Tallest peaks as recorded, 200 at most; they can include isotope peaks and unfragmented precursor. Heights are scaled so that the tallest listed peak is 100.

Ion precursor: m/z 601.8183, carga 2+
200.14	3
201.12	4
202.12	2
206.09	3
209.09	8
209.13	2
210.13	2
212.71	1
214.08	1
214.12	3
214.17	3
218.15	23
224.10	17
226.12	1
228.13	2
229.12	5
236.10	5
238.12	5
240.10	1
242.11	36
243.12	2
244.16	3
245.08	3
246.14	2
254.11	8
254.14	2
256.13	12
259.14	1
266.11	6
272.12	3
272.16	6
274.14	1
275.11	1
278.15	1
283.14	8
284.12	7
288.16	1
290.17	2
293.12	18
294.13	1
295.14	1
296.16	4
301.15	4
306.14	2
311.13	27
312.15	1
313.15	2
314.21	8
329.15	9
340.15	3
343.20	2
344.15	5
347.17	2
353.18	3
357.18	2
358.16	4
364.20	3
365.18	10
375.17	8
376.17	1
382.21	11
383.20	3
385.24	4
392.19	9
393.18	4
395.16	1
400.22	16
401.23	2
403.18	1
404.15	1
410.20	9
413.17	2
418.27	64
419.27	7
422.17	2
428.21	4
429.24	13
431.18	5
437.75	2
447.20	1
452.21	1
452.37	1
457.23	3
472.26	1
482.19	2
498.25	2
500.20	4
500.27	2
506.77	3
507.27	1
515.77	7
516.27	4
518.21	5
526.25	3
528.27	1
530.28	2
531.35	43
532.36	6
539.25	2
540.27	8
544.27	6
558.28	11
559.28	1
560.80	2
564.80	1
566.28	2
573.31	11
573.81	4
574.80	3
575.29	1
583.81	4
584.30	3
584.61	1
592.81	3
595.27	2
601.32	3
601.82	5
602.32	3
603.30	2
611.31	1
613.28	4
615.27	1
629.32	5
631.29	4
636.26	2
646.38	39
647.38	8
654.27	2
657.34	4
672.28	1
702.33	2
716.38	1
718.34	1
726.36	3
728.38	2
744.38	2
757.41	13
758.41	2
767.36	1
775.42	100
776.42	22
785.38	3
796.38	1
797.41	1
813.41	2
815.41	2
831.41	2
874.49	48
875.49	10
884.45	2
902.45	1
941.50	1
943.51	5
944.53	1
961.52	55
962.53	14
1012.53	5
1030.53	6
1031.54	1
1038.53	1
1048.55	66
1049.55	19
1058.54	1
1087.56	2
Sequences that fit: {"GPSSVEDIK[+72.0211]AK": "moderate, 75%", "anything else": "very weak, 25%"}
Neutral mass: 1201.622 Da
Fragment matches: 218.15: y2; 418.27: y3; 531.35: y4; 646.38: y5; 775.42: y6; 874.49: y7; 437.75: y7++; 961.52: y8; 1048.55: y9; 573.31: y10++; 242.11: b3; 329.15: b4; 428.21: b5; 672.28: b7; 200.14: y2-H2O; 201.12: y2-NH3; 757.41: y6-H2O; 429.24: y7-NH3++; 943.51: y8-H2O; 472.26: y8-H2O++; 515.77: y9-H2O++; 516.27: y9-NH3++; 224.10: b3-H2O; 311.13: b4-H2O; 410.20: b5-H2O; 539.25: b6-H2O; 654.27: b7-H2O; 767.36: b8-H2O; 214.12: a3; 301.15: a4; 400.22: a5; 592.81: prec-H2O++; 601.82: prec++; 229.12: int. VE; 244.16: int. K[+72.0211]A-CO; 245.08: int. ED; 254.11: int. PSS-H2O; 256.13: int. SSV-H2O; 272.12: int. PSS; 272.16: int. K[+72.0211]A; 274.14: int. SSV; 314.21: int. IK[+72.0211]; 340.15: int. EDI-H2O; 344.15: int. VED; 358.16: int. EDI; 385.24: int. IK[+72.0211]A; 403.18: int. SSVE; 431.18: int. SVED; 457.23: int. VEDI; 500.27: int. DIK[+72.0211]A; 558.28: int. EDIK[+72.0211]; 243.12: b3 13C; 419.27: y3 13C; 532.36: y4 13C; 559.28: int. EDIK[+72.0211] 13C; 573.81: y10++ 13C; 602.32: prec++ 13C; 647.38: y5 13C; 758.41: y6-H2O 13C; 776.42: y6 13C; 875.49: y7 13C; 962.53: y8 13C; 1049.55: y9 13C

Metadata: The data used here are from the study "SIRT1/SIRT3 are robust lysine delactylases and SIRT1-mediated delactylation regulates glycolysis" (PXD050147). Sample source (organism): Homo sapiens. HepG2 cell lysates were digested in solution with trypsin. Peptides were enriched with pan anti-Kla or pan anti-Kac antibody beads in NETN buffer, eluted with 0.1% TFA, and analysed label-free on a Q Exactive HF. Conditions of this sample: strain: HepG2; material: cells; health: hepatoblastoma; genotype: SIRT1 knockout; extract: lysine lactylation peptide enrichment (pan anti-Kla). Digest: trypsin. Precursors were fragmented using HCD; instrument: Q Exactive HF.